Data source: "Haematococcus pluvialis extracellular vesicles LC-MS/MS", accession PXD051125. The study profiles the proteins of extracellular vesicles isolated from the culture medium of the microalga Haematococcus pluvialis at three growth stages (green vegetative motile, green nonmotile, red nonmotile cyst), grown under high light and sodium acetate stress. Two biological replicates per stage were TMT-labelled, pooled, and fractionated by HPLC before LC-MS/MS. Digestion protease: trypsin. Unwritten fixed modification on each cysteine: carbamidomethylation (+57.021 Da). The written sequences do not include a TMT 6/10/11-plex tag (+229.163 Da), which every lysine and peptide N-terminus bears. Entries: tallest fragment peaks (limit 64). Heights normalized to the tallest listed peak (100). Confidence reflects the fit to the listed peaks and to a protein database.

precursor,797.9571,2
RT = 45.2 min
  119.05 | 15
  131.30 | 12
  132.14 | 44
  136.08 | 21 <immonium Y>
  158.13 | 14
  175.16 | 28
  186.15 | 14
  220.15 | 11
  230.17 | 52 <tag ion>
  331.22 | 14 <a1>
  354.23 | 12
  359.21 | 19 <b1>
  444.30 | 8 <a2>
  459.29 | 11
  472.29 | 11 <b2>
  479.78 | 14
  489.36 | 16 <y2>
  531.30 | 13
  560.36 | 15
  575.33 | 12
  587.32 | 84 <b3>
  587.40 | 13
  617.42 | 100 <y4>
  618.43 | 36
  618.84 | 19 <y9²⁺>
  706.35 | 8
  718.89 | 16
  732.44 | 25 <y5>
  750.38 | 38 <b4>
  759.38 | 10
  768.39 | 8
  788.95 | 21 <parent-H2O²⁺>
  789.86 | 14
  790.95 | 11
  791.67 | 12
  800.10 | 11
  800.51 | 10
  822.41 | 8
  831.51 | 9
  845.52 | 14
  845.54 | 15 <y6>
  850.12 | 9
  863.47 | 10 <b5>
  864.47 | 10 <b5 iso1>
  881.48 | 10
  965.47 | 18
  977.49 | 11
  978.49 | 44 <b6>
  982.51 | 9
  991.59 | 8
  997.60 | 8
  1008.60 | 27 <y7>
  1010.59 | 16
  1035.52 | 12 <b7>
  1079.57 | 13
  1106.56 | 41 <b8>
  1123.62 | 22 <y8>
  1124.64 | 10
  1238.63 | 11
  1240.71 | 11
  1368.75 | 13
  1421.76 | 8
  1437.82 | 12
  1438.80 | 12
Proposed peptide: ELDYLDGAIK
Confidence: 0.99
Other possibilities: n/a
Modifications: only the fixed ones | Error: -1.5 ppm | Bond coverage: 8 of 9 | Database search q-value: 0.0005 | Order not fixed by the main ion series: I9-K10